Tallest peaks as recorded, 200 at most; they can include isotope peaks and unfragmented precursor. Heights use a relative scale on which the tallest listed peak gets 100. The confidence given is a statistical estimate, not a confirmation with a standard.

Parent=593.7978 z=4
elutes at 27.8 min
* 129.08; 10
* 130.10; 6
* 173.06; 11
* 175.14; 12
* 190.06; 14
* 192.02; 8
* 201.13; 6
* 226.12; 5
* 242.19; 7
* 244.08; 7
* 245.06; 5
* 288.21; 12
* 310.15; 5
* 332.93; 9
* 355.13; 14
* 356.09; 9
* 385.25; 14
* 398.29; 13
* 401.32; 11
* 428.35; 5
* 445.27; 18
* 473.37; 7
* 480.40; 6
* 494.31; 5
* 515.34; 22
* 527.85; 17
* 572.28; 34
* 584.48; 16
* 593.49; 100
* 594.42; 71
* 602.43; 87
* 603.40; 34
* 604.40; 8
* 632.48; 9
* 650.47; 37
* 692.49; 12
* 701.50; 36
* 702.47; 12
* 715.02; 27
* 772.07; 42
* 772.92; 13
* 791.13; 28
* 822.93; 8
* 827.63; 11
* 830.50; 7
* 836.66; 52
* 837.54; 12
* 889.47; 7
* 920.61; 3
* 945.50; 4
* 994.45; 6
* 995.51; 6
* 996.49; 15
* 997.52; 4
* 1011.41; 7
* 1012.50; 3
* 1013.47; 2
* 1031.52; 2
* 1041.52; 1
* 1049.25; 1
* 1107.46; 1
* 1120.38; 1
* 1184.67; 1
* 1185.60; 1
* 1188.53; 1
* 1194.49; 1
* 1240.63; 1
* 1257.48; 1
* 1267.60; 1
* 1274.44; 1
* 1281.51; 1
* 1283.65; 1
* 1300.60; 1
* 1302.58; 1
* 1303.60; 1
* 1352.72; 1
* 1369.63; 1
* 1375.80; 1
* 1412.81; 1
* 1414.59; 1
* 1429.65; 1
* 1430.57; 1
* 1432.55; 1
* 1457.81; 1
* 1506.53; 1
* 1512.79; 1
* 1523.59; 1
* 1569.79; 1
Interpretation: LQRPKEESSEDENEVSNILR
Estimated probability: 99%
Competing matches: -
Theoretical neutral mass: 2371.1615 Da
Precursor mass error: +0.2 ppm
Share of listed intensity explained: 43%
Bonds covered: 11 of 19
Residues the ladder does not order: L1-Q2, P4-D11
What each peak is:
y1 175.14
y2 288.21
y3 401.32
y3²⁺ 201.13
y4 515.34
y5 602.43
y6 701.50
y7 830.50
b2 242.19
b3 398.29
b11²⁺ 650.47
b12²⁺ 715.02
b13²⁺ 772.07
b14²⁺ 836.66
b14-H2O²⁺ 827.63
b16-H2O²⁺ 920.61
y5 isotope 603.40
y6 isotope 702.47

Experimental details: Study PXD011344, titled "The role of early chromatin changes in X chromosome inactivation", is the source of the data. Sample from Mus musculus. Sample details: strain: TX1072 female embryonic stem cell line or derived clone; material: embryonic stem cell nuclear extract; extract: anti-FLAG immunoprecipitation, on-bead digest. Digestion of the proteins employed trypsin. Instrument: Orbitrap Fusion, HCD. The fragment scans are low resolution (about ±0.5 m/z).